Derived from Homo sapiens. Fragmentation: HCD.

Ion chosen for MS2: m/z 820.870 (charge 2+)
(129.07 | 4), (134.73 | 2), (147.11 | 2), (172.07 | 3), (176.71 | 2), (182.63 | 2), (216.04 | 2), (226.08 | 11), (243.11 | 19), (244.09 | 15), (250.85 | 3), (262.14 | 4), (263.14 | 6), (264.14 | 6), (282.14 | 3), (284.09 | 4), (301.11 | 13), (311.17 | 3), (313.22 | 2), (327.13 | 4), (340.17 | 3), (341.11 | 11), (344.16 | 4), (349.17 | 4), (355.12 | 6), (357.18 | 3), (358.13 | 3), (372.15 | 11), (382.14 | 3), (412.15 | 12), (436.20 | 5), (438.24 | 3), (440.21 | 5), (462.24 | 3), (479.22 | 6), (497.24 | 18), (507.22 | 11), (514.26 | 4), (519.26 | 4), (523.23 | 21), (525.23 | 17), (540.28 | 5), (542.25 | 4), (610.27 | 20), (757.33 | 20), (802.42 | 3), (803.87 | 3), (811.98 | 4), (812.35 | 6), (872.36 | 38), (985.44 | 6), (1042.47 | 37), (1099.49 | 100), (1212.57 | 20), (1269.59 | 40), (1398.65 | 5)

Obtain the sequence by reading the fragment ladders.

The uncharged mass of the precursor at m/z 820.870 (2+) is 1639.725 Da.

The y ions, taken from the C-terminus, build up from water plus a proton (19.018):
y1 147.11: +128.09 = K
y2 262.14: +115.03 = D
y3 349.17: +87.03 = S
y4 436.20: +87.03 = S
y5 523.23: +87.03 = S
y6 610.27: +87.04 = S
y7 757.33: +147.06 = F
y8 872.36: +115.03 = D
y9 985.44: +113.08 = L/I
y10 1042.47: +57.03 = G
y11 1099.49: +57.02 = G
y12 1212.57: +113.08 = L/I
y13 1269.59: +57.02 = G
What remains between the final y ion and the whole peptide (MH+)? 371.14 = a stretch that the mass alone does not identify

From a start of one proton (1.007), the b ions read from the N-terminal end:
b 129.07: +128.06 = a gap (could be Q, or A + G, in either order)
b 243.11: +114.04 = N
b 372.15: +129.04 = E
b 542.25: +170.10 = a gap (could be A + V, or G + L/I, in either order)

That gives [gap 128.06]NEGLGGLDFSSSSDK; these steps do not settle the rest. Read L as L or I.

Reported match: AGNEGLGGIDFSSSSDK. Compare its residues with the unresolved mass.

AG accounts for the 128.06 gap (calc. 128.059).
Whole peptide: calculated 1639.733 Da, measured 1639.725.

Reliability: high
Ions assigned:
y1 147.11
y2 262.14
y3 349.17
y4 436.20
y5 523.23
y6 610.27
y7 757.33
y8 872.36
y9 985.44
y10 1042.47
y11 1099.49
y12 1212.57
y13 1269.59
y14 1398.65
b2 129.07
b3 243.11
b4 372.15
b6 542.25
b3-NH3 226.08
b4-NH3 355.12
b5-NH3 412.15
b6-NH3 525.23
a4 344.16
a6 514.26
precursor-NH3²⁺ 812.35
GN internal 172.07
NE internal 244.09
GNE internal 301.11
EGLG internal 357.18
GNEG internal 358.13